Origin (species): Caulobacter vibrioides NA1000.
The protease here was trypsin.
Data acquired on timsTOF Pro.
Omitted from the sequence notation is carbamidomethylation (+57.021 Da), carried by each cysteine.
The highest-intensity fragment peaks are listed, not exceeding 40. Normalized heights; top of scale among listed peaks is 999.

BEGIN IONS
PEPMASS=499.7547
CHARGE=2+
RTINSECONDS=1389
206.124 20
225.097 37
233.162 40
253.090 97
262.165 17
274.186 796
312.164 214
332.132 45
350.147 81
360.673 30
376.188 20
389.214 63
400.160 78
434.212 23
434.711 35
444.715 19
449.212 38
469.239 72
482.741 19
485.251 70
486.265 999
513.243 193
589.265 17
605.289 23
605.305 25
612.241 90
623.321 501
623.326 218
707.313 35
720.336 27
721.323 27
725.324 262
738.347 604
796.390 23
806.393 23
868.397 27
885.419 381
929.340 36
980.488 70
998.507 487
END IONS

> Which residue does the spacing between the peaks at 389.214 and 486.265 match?
They sit 97.051 apart, and that matches proline (P) (residue mass 97.053).

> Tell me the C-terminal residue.
Arginine, R.

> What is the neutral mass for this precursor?
Computed: 997.495 Da. Method: (m/z − 1.00728) × 2.

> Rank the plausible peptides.
1) LFDHPDVR [almost certain, 99%]

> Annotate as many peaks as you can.
225.097: internal DH-CO, 233.162: a2, 253.090: internal DH, 274.186: y2, 312.164: y5^2+, 350.147: internal DHP, 360.673: y6-H2O^2+, 376.188: b3, 389.214: y3, 400.160: internal FDH, 434.212: y7-H2O^2+, 449.212: internal HPDV, 469.239: y4-NH3, 485.251: a4, 486.265: y4, 513.243: b4, 605.305: y5-H2O, 623.326: y5, 707.313: b6-H2O, 720.336: y6-H2O, 721.323: y6-NH3, 725.324: b6, 738.347: y6, 868.397: y7-NH3, 885.419: y7, 998.507: precursor